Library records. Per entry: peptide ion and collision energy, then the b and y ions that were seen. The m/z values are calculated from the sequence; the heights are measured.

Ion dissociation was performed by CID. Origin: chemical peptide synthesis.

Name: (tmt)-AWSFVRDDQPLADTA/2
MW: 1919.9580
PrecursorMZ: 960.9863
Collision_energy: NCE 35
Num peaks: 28
301.207 20 b1
487.287 20 b2
546.295 40 b7^2
574.319 20 b3
587.304 40 y6
603.809 180 b8^2
667.838 100 b9^2
715.362 40 y7
716.365 70 b10^2
721.387 30 b4
772.907 190 b11^2
808.425 200 b12^2
810.886 10 y14^2
820.456 40 b5
830.389 10 y8
865.939 999 b13^2
916.462 210 b14^2
945.416 20 y9
976.557 10 b6
1091.583 60 b7
1101.517 20 y10
1200.585 20 y11
1206.610 290 b8
1334.669 100 b9
1347.654 20 y12
1434.686 30 y13
1544.806 10 b11
1620.765 30 y14

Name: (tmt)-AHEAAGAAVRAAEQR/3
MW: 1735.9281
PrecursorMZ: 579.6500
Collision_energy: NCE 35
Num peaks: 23
175.119 10 y1
284.158 20 b3^2
301.207 40 b1
303.178 230 y2
319.677 50 b4^2
355.195 20 b5^2
383.706 110 b6^2
419.224 80 b7^2
438.266 40 b2
454.743 50 b8^2
503.257 20 y4
567.309 50 b3
585.821 30 y12^2
617.846 20 b11^2
638.346 10 b4
650.342 40 y13^2
653.365 60 b12^2
709.383 30 b5
717.886 999 b13^2
718.871 290 y14^2
766.405 10 b6
781.915 170 b14^2
837.442 10 b7

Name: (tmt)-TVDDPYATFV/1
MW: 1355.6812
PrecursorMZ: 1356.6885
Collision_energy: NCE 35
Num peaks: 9
430.286 20 b2
545.313 250 b3
660.340 999 b4
697.356 20 y6
757.393 10 b5
920.456 130 b6
991.493 250 b7
1092.541 200 b8
1239.609 190 b9

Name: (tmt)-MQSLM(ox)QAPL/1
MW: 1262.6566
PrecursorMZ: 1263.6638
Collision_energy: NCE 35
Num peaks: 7
489.269 30 b2
576.301 30 b3
689.385 90 b4
836.421 70 b5
964.479 240 b6
1035.516 999 b7
1132.569 20 b8

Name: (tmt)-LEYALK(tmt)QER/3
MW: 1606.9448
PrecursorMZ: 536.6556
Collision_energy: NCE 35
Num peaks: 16
175.119 170 y1
304.162 19 y2
343.254 75 b1
395.243 38 y4^2
432.220 38 y3
451.785 57 y5^2
472.297 283 b2
487.303 57 y6^2
568.835 358 y7^2
588.873 659 b6^2
633.356 264 y8^2
635.360 132 b3
652.903 283 b7^2
706.397 207 b4
717.424 999 b8^2
819.481 38 b5

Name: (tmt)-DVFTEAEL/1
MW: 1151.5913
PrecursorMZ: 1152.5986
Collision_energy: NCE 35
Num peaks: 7
345.197 70 b1
444.266 120 b2
591.334 170 b3
692.382 140 b4
821.424 529 b5
892.461 519 b6
1021.504 999 b7

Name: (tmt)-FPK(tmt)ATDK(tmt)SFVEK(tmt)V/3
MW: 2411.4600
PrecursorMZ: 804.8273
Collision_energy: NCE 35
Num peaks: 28
377.239 130 b1
416.278 20 b3^2
474.291 20 b2
475.344 120 y2
502.321 10 b5^2
559.834 220 b6^2
604.387 120 y3
647.910 999 y7^2
703.455 90 y4
705.424 90 y8^2
738.463 450 b7^2
755.948 100 y9^2
781.979 140 b8^2
791.466 30 y10^2
831.549 30 b3
850.524 70 y5
855.513 90 b9^2
902.586 30 b4
905.048 120 b10^2
937.556 70 y6
969.569 200 b11^2
970.095 120 y11^2
1003.634 30 b5
1018.622 559 y12^2
1118.661 539 b6
1294.813 140 y7
1409.840 10 y8
1581.925 10 y10

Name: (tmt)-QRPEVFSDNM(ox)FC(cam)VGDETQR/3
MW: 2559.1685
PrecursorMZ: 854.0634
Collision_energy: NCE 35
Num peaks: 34
370.716 37 b4^2
404.225 74 y3
514.330 37 b2
533.268 333 y4
537.301 74 b7^2
556.245 37 y9^2
594.814 999 b8^2
648.295 74 y5
651.836 222 b9^2
705.316 259 y6
725.353 148 b10^2
740.425 74 b4
744.298 37 y12^2
787.814 74 y13^2
798.888 259 b11^2
804.385 407 y7
839.494 222 b5
878.903 74 b12^2
928.437 111 b13^2
956.948 74 b14^2
964.415 185 y8
975.404 37 y16^2
986.562 37 b6
1014.461 370 b15^2
1023.930 37 y17^2
1073.594 37 b7
1078.983 111 b16^2
1101.981 37 y18^2
1111.484 222 y9
1129.506 37 b17^2
1188.621 74 b8
1193.536 111 b18^2
1302.664 37 b9
1372.562 222 y11

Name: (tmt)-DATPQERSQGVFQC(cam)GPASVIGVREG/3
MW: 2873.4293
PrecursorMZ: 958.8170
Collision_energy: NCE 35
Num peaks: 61
315.682 20 y6^2
345.197 270 b1
361.183 30 y3
408.732 10 y8^2
416.234 130 b2
444.251 30 y9^2
460.251 70 y4
492.777 20 y10^2
514.272 90 b7^2
517.282 380 b3
521.288 20 y11^2
557.788 50 b8^2
601.303 30 y12^2
614.335 90 b4
621.817 40 b9^2
630.357 260 y6
650.328 140 b10^2
665.333 30 y13^2
699.862 140 b11^2
729.425 539 y7
742.393 160 b5
773.397 999 b12^2
788.401 50 y15^2
816.457 120 y8
837.426 200 b13^2
871.436 320 b6
880.941 100 y17^2
887.495 70 y9
917.441 200 b14^2
924.457 170 y18^2
945.952 40 b15^2
984.547 200 y10
994.478 80 b16^2
1002.508 270 y19^2
1027.537 40 b7
1029.997 100 b17^2
1041.569 320 y11
1067.029 30 y20^2
1073.513 90 b18^2
1114.569 150 b8
1123.047 190 b19^2
1131.058 40 y21^2
1179.589 849 b20^2
1201.599 230 y12
1208.100 180 b21^2
1230.108 210 y23^2
1242.628 50 b9
1257.634 130 b22^2
1265.627 889 y24^2
1299.649 30 b10
1329.658 130 y13
1335.685 10 b23^2
1398.718 50 b11
1400.206 40 b24^2
1476.726 130 y14
1545.786 120 b12
1575.795 20 y15
1632.816 40 y16
1673.844 10 b13
1760.875 110 y17
1847.907 50 y18

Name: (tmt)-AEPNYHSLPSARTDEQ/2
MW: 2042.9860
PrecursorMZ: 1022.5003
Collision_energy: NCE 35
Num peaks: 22
301.207 20 b1
430.250 190 b2
641.346 50 b4
648.295 10 y5
719.332 20 y6
776.907 100 b12^2
804.409 90 b5
806.364 20 y7
807.879 50 y14^2
827.431 20 b13^2
872.400 10 y15^2
884.944 999 b14^2
903.417 280 y8
941.468 140 b6
949.466 340 b15^2
1028.500 60 b7
1103.533 120 y10
1141.584 140 b8
1240.592 100 y11
1403.655 30 y12
1614.751 250 y14
1743.793 20 y15